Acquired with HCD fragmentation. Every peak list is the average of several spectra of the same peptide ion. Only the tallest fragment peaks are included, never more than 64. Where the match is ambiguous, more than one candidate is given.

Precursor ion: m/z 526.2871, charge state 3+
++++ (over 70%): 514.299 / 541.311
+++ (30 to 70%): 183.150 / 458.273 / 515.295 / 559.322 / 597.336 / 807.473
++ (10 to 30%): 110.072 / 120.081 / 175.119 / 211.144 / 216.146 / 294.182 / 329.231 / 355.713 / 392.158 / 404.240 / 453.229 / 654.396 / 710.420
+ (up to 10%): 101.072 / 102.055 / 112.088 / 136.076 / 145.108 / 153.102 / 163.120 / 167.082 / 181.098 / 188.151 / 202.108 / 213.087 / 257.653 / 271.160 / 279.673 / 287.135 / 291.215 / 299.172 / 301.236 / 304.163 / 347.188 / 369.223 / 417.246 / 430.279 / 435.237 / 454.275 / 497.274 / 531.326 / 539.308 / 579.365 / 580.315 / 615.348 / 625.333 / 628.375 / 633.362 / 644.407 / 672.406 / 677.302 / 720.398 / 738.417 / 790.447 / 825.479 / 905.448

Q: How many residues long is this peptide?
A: Number of residues: 12.

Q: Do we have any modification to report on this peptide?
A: Yes; an iTRAQ 4-plex tag on the N-terminus and phosphorylation on T8.

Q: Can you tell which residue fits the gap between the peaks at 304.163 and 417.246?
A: Gap 113.083: leucine or isoleucine (L/I), residue mass 113.084.

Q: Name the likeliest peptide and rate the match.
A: (+144.10)-ALETIPIT(+79.97)PIER
Probability correct: 99%
Other possibilities: none in contention

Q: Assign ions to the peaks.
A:
Imm-E 102.055
Imm-R-NH3 112.088
whole tag 145.108
y1 175.119
internal IP-CO 183.150
a1 188.151
internal IP 211.144
b1 216.146
y4++ 257.653
y2-NH3 287.135
y5-H3PO4++ 299.172
a2 301.236
y2 304.163
b2 329.231
y6-H3PO4++ 355.713
internal PIT(+79.97) 392.158
y7-H3PO4++ 404.240
y3 417.246
a3 430.279
y7++ 453.229
b3 458.273
y4-NH3 497.274
y4 514.299
y4 isotope 515.295
a4 531.326
b4-H2O 541.311
b4 559.322
y5-H3PO4 597.336
a5 644.407
b5-H2O 654.396
b5 672.406
y5-H2O 677.302
y6-H3PO4 710.420
y7-H3PO4 807.473
y7 905.448

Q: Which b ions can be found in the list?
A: b1, b2, b3, b4 and b5.

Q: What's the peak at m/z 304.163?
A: m/z 304.163 is y2: the last 2 residues (ER), charge 1+.

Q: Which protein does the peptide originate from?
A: Bridge-like lipid transfer protein family member 1 (Bltp1, A2AAE1), residues 3989 to 4000.

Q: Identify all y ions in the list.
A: y1, y2, y3, y4 and y7.